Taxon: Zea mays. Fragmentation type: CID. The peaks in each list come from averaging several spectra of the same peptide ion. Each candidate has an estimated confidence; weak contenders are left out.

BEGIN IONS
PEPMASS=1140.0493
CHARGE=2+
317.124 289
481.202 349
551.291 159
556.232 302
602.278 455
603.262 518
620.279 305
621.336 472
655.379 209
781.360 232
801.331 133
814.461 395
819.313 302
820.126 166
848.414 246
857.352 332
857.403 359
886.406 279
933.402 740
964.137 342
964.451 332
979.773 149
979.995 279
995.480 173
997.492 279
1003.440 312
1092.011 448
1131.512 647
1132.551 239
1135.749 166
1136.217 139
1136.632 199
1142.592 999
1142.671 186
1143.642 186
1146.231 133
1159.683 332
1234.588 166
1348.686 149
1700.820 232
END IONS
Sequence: GFFEVTHDITHLTC(+57.02)ADFLR 0.90
Modifications: carbamidomethylation on C14; Calculated monoisotopic mass: 2278.0841 Da
Ions assigned:
b4: 481.20
y5: 621.34
y6: 781.36
b8: 933.40
y16++: 964.45
y8: 995.48
prec-NH3++: 1131.51
y9: 1132.55